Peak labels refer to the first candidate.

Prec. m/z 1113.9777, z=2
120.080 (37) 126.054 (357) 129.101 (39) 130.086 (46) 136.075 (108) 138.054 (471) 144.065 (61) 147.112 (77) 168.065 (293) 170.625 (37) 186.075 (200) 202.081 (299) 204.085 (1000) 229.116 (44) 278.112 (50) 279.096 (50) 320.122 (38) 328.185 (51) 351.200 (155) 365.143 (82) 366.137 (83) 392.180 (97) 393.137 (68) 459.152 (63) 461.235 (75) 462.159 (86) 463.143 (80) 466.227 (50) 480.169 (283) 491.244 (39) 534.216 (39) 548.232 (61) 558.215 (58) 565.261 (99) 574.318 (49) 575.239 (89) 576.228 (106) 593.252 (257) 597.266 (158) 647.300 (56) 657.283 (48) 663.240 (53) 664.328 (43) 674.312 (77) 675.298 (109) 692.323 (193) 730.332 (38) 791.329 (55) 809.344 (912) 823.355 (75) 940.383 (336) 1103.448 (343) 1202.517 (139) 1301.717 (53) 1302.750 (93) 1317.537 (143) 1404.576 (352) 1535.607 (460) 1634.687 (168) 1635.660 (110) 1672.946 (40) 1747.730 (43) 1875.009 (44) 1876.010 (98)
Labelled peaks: 147.11 [y1 +K], 351.20 [y3 +GF], 466.23 [y4 +D], 597.27 [y5 +M], 809.34 [y7 +PD], 940.38 [y8 +M], 1103.45 [y9 +Y], 1202.52 [y10 +V], 1317.54 [y11 +D], 1404.58 [y12 +S], 1535.61 [y13 +M], 1634.69 [y14 +V], 202.08 [b2 +SN], 365.14 [b3 +Y], 480.17 [b4 +D], 593.25 [b5 +L], 692.32 [b6 +V], 823.36 [b7 +M], 129.10 [y1-H2O], 130.09 [y1-NH3], 791.33 [y7-H2O], 462.16 [b4-H2O], 463.14 [b4-NH3], 575.24 [b5-H2O], 576.23 [b5-NH3], 674.31 [b6-H2O], 675.30 [b6-NH3], 565.26 [a5], 664.33 [a6], 229.12 [internal DL], 278.11 [internal NY], 279.10 [internal YD], 320.12 [internal DGF], 328.19 [internal DLV], 392.18 [internal YDL], 393.14 [internal NYD], 459.15 [internal PDMD], 491.24 [internal YDLV], 663.24 [internal PDMDGF], 120.08 [F immonium], 136.08 [Y immonium]
Best hit: SNYDLVMSDVYMPDMDGFK
Probability correct: 0.99
Modifications: none
Calculated mass: 2225.9319 Da
Precursor error: +4.0 ppm
Matched intensity: 64%
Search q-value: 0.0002
Measured neutral mass: 2225.941 Da
Order not shown by the fragments: S1-N2, P13-D14, G17-F18

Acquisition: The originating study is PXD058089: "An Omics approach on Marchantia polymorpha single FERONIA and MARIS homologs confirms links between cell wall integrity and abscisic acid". The material is from Marchantia polymorpha. The sample: run type: fraction series; material: thallus with rhizoids; pooled conditions: Tak-1, Tak-2, Mpfer-1, Mpmri-1; extract: strong cation exchange fractionation; fraction: SCX fraction 5. Digestion protease: trypsin. The mass spectrometer used was Q Exactive Plus, with HCD as the fragmentation method.